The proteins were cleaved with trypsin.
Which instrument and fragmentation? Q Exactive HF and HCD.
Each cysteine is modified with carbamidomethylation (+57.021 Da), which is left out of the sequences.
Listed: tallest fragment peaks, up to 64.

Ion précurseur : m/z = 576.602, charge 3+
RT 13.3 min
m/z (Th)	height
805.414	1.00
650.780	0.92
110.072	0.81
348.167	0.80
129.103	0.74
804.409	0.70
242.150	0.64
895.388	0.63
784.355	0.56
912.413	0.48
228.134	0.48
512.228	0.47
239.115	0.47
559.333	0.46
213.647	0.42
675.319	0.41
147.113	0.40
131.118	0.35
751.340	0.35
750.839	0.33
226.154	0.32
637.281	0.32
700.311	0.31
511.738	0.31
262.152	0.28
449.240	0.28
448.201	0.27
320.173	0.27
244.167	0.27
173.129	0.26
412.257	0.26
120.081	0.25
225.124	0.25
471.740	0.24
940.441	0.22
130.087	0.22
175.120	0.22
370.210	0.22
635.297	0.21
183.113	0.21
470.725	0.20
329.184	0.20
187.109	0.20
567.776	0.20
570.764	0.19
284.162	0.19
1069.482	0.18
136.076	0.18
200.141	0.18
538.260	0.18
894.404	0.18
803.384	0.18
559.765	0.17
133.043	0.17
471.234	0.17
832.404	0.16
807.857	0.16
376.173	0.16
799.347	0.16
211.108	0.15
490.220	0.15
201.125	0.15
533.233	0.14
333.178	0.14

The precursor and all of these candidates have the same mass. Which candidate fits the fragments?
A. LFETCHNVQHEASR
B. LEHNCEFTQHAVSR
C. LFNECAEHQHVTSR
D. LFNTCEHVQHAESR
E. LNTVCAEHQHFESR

The answer is E. Tally of matched b and y ions: 5 for A, 3 for B, 3 for C, 3 for D and 15 for E.

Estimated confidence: very strong, 99%
Interpreted peaks:
mz,ion
110.072,immonium H
120.081,immonium F
133.043,immonium C(cam)
175.120,y1
200.141,a2
211.108,b2-17
228.134,b2
262.152,y2
329.184,b3
470.725,y7^2
538.260,y4
570.764,y9^2
650.780,y10^2
675.319,y5
700.311,y11^2
750.839,y12^2
751.340,y12^2 isotope
799.347,y13-17^2
803.384,y6
807.857,y13^2
940.441,y7
1069.482,y8